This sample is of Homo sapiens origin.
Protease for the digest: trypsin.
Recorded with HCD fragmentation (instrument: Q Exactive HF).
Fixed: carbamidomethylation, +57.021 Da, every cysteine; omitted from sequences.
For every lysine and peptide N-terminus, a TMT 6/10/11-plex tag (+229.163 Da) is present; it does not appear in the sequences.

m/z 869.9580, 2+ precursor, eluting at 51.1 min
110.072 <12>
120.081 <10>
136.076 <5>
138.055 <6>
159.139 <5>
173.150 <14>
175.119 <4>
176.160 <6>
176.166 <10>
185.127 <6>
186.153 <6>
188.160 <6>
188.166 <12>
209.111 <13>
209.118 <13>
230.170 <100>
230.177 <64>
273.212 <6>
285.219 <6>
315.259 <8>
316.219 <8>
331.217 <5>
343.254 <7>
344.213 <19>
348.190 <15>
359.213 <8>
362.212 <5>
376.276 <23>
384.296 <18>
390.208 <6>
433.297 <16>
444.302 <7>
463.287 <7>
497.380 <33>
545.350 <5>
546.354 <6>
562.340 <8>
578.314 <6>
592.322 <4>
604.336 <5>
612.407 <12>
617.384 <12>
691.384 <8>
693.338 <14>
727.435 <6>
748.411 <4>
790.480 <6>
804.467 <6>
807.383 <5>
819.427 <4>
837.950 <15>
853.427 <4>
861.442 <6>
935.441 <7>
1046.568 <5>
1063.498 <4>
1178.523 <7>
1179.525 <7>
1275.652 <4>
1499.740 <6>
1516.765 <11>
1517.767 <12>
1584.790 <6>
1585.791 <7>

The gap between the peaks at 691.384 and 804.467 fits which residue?
The residue matching the gap of 113.083 is leucine or isoleucine (L/I), residue mass 113.084.

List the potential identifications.
1. NFSDNQLQ[Deamidated]EGK - secure, 99%

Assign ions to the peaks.
ion	m/z
y1	376.276
y2	433.297
y3	562.340
y4	691.384
y5	804.467
y7	1046.568
b1	344.213
b3	578.314
b4	693.338
b5	807.383
b6	935.441
a1	316.219
a2	463.287
precursor-NH3²⁺	861.442
immonium F	120.081
intact tag	230.170

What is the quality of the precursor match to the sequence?
Calculation gives m/z 869.9542, hence an error of +4.3 ppm.

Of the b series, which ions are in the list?
b1, b3, b4, b5 and b6.

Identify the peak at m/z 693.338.
m/z 693.338: b4, the first 4 residues (NFSD), charge 1+.

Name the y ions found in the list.
y1, y2, y3, y4, y5 and y7.